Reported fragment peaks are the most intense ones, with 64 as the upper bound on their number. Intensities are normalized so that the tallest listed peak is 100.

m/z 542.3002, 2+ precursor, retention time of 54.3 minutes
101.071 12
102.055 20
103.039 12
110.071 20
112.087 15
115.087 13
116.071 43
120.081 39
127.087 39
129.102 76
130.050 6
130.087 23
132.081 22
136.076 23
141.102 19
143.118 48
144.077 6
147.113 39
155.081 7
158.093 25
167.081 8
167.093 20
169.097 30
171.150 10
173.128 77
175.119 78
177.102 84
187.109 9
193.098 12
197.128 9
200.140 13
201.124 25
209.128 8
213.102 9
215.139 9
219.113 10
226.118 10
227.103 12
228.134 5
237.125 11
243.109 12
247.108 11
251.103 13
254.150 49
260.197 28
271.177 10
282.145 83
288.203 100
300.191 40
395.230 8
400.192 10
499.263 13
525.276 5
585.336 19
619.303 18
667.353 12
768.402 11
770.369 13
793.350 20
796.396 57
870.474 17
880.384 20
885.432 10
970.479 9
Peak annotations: {"Imm-E": 102.055, "Imm-R-NH3": 112.087, "y(1)-NH3": 158.093, "y(1)": 175.119, "y(2)-NH3": 271.177, "y(2)": 288.203, "b(3)": 400.192, "b(4)": 499.263, "y(5)": 585.336, "b(6)": 667.353, "a(7)": 768.402, "b(7)": 796.396, "y(8)": 870.474}
Potential peptides:
1. [+57.0215]-RGEVPAELR - low, 60%

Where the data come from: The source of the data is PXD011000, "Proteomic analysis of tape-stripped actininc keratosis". The sample comes from Homo sapiens. Enzyme: trypsin. The peptide ions were fragmented by HCD; the mass spectrometer was Q Exactive.